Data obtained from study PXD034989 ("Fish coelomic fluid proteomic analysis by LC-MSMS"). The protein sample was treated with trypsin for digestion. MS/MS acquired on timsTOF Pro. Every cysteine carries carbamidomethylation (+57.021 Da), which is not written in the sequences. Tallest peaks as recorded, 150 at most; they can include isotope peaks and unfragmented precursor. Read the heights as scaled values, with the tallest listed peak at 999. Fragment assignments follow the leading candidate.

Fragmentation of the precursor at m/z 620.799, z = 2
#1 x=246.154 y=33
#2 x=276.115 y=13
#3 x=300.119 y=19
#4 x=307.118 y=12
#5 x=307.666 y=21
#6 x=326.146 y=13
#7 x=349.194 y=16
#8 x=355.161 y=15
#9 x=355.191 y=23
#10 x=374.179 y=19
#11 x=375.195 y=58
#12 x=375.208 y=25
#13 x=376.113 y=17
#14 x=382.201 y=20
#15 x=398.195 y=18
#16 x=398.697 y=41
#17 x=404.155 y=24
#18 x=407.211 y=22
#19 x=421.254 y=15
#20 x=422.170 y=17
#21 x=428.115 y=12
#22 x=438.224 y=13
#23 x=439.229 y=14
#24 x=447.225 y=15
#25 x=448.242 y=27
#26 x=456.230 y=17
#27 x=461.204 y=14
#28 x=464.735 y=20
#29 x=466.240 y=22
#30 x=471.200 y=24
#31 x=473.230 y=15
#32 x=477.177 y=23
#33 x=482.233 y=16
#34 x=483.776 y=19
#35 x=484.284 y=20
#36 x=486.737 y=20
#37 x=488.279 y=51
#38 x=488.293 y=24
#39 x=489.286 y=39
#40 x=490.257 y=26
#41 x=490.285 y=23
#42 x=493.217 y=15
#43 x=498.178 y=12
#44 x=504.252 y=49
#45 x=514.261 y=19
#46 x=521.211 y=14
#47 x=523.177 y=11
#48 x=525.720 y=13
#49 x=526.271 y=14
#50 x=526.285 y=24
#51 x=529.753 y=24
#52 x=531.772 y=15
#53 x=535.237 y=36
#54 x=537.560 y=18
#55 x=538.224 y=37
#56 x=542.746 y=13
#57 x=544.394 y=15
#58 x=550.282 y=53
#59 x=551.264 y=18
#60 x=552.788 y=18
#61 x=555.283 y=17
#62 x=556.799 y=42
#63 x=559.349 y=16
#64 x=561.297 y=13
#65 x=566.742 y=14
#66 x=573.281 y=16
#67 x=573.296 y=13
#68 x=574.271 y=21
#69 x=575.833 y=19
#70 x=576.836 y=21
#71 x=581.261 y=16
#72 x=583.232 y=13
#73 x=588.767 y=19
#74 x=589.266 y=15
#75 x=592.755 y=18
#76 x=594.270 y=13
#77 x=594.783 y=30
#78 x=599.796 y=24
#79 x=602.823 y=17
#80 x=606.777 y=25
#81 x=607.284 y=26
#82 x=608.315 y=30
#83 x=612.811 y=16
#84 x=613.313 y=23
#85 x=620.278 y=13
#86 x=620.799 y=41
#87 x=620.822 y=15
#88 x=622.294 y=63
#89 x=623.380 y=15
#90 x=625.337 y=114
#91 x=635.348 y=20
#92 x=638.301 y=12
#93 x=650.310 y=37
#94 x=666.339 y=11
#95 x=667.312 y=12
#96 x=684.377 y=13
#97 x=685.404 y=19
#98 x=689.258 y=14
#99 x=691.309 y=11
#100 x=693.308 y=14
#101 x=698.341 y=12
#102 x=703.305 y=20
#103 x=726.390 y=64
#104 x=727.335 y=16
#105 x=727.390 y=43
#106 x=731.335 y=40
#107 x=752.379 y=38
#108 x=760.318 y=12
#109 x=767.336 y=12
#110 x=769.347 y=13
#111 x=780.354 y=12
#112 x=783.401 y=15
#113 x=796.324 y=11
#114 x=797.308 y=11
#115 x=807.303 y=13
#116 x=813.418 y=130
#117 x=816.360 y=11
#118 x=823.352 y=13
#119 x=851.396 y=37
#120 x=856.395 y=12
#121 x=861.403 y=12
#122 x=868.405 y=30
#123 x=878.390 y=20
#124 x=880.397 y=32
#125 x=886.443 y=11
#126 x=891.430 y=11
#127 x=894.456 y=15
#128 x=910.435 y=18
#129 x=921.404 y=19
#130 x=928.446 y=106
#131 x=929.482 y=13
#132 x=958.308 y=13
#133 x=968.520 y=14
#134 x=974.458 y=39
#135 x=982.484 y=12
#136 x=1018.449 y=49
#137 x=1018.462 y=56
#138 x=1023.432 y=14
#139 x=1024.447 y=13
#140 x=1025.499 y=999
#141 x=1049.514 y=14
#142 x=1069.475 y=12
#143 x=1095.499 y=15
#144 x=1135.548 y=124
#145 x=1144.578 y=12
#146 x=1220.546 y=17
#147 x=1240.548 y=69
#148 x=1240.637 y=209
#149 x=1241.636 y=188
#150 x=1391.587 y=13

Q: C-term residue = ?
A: R (arginine).

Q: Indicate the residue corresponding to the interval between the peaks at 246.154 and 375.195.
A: Gap 129.041: glutamate (E), residue mass 129.043.

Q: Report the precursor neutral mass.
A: Applying (m/z − 1.00728) × 2 yields 1239.583 Da.

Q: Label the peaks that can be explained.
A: 246.154 y2 +AR; 375.195 y3 +E; 488.279 y4 +I; 625.337 y5 +H; 726.390 y6 +T; 813.418 y7 +S; 407.211 y7²⁺; 928.446 y8 +D; 464.735 y8²⁺; 1025.499 y9 +P; 608.315 y5-NH3; 355.191 y6-NH3²⁺; 398.697 y7-NH3²⁺; 910.435 y8-H2O; 504.252 y9-H2O²⁺; 1135.548 y10-H2O; 498.178 b5-NH3; 620.799 precursor²⁺; 300.119 int. PDS; 326.146 int. STH; 439.229 int. STHI; 538.224 int. PDSTH; 727.390 y6 isotope

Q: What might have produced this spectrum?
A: SQPDSTHIEAR - 99%

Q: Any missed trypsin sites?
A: None were missed.

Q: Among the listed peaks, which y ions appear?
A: y2, y3, y4, y5, y6, y7, y8 and y9.